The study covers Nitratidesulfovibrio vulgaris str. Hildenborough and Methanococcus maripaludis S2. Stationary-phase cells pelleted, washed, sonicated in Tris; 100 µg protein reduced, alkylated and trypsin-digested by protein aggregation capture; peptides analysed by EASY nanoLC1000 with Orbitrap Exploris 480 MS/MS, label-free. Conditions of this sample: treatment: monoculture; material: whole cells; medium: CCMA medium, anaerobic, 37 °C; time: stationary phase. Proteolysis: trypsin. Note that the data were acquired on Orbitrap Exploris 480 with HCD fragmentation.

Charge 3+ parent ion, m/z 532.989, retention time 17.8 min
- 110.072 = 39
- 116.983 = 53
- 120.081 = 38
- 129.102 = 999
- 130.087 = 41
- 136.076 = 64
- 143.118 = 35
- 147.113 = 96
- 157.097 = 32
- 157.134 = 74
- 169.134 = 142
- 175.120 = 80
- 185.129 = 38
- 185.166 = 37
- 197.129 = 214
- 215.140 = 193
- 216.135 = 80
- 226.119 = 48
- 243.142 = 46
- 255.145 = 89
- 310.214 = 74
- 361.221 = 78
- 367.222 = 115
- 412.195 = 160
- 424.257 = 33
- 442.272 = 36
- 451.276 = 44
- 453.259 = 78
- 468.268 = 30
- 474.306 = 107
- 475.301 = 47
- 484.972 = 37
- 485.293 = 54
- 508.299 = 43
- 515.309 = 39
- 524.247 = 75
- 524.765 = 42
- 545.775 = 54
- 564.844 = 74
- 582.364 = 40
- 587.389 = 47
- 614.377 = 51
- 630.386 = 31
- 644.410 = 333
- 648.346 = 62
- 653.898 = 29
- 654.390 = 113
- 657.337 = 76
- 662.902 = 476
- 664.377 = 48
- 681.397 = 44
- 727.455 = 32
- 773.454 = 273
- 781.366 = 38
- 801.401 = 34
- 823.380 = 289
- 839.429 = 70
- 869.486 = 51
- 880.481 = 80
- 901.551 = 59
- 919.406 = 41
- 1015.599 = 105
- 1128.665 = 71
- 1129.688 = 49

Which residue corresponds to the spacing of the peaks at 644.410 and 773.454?
Peak-to-peak difference 129.044; matches glutamate (E), residue mass 129.043.

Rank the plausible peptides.
GSKPVINKEGILSVR
Estimated probability: 99%

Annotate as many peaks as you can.
mz,ion
662.902,y12 2+
644.410,y6
773.454,y7
654.390,y12-NH3 2+
474.306,y4
1015.599,y9
255.145,b3-H2O
175.120,y1
361.221,y3
564.844,y10 2+
310.214,int(PVI)
901.551,y8
614.377,y11 2+
587.389,y5
451.276,y8 2+
681.397,int(PVINKE)
508.299,y9 2+
582.364,b6
484.972,y13 3+
442.272,y8-H2O 2+
424.257,int(PVIN)
468.268,b9-H2O 2+
653.898,y12-H2O 2+